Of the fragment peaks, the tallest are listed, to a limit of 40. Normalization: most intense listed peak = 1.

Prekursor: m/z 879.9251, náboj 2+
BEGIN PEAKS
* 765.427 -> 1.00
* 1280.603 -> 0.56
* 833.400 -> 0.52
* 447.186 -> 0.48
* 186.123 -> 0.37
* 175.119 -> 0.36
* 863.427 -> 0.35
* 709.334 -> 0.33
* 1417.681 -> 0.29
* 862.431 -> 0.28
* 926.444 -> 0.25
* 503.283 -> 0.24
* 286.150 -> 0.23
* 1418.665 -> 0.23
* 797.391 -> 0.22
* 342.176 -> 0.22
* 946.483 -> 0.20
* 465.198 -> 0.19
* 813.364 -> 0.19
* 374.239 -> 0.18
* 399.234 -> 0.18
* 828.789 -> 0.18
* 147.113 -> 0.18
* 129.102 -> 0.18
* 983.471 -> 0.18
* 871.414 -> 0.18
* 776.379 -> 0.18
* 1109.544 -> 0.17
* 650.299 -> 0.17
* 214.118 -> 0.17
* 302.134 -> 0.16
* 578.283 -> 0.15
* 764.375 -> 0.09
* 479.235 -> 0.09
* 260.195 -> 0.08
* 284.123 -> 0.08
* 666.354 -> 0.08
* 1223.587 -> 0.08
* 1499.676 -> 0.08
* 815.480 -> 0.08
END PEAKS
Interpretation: NVQHGNYLGGTDENLK, 0.99
Molecular formula: C74H115N23O27
Calculated monoisotopic mass: 1757.8333 Da
Intensity explained: 53%
Bond coverage: 12 of 15
Observed mass: 1757.836 Da
Stretches of unproven order: N1-V2, G10-D12
Peaks accounted for: y1 at 147.113 | y2 at 260.195 | y3 at 374.239 | y4 at 503.283 | y7 at 776.379 | y8 at 833.400 | y9 at 946.483 | y10 at 1109.544 | y11 at 1223.587 | y12 at 1280.603 | y13 at 1417.681 | y13^2+ at 709.334 | b2 at 214.118 | b3 at 342.176 | b4 at 479.235 | b6 at 650.299 | b7 at 813.364 | b8 at 926.444 | b9 at 983.471 | y1-18 at 129.102 | a2 at 186.123 | parent-17^2+ at 871.414

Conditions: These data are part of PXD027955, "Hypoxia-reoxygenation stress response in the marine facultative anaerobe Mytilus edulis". The analysed material came from Mytilus edulis. Sample conditions: material: digestive gland mitochondria; extract: phosphoprotein enrichment; treatment: hypoxia-reoxygenation (10 min anoxia, 15 min reoxygenation). Digestion: trypsin. The instrument used was Q Exactive.